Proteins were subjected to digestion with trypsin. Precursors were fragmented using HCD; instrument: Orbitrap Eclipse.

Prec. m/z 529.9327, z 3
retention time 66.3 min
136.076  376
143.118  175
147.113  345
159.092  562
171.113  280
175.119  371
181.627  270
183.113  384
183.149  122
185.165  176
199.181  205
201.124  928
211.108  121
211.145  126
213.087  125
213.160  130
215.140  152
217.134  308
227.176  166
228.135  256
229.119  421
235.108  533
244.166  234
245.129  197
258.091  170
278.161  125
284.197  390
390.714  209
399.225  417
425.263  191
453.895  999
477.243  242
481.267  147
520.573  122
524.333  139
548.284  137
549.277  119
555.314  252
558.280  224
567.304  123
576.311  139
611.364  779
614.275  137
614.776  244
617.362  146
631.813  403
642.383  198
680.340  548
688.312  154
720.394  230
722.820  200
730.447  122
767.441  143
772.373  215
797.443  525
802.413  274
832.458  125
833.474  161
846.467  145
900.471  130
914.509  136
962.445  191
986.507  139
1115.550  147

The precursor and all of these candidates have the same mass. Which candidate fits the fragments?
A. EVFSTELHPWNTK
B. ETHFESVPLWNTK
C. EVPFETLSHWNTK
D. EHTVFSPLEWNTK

C, EVPFETLSHWNTK. Matched b and y ion counts: 4 for A, 2 for B, 9 for C and 2 for D.

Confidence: high, 99%
Annotation: 147.113 y1; 159.092 imm. W; 201.124 a2; 211.108 b2-H2O; 229.119 b2; 453.895 y11+++; 548.284 y4; 549.277 y9-H2O++; 558.280 y9++; 631.813 y10++; 680.340 y11++; 772.373 y6; 986.507 y8; 1115.550 y9